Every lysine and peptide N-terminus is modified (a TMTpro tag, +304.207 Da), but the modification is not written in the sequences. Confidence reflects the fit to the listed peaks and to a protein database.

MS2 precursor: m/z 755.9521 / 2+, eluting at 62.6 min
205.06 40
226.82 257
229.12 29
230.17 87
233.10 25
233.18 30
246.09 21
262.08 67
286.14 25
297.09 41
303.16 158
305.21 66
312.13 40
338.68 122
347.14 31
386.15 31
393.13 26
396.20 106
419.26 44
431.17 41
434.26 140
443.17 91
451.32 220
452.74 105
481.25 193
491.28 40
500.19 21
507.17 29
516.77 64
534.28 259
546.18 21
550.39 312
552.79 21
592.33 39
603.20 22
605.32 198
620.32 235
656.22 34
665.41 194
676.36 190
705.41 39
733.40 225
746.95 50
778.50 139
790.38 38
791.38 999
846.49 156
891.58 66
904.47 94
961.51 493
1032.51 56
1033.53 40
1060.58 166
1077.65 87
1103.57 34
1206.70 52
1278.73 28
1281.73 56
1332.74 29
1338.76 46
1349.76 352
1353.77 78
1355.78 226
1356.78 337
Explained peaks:
b6: 961.51
y2: 550.39
b3: 620.32
b4: 733.40
y1: 451.32
y3: 665.41
b7: 1060.58
b5: 846.49
b1: 434.26
y4: 778.50
y7: 1077.65
y5: 891.58
intact tag: 305.21
precursor-H2O^2: 746.95
b2: 491.28
a4: 705.41
a3: 592.33
Sequence: EGEIIDVK (very strong)
Formula: C55[13C]14H117N11[15N]4O21
Error: -0.2 ppm
From protein: Polyribonucleotide nucleotidyltransferase (pnp, Q6MMS2)
Protein positions: 671-678
Another precursor seems to contribute: NDAADLGAAGGM[Oxidation]GGMGGMGGM[Oxidation]M (3+, m/z 755.65): y2 297.09, b2 534.28, b3 605.32, y7 656.22, b4 676.36, b5 791.38, b6 904.47, b9 1103.57

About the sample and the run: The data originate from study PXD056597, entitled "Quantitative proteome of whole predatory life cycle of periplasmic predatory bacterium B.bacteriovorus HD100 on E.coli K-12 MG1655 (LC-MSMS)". This one is from Bdellovibrio bacteriovorus HD100. Digestion of the proteins employed trypsin. Which instrument? Orbitrap Fusion Lumos.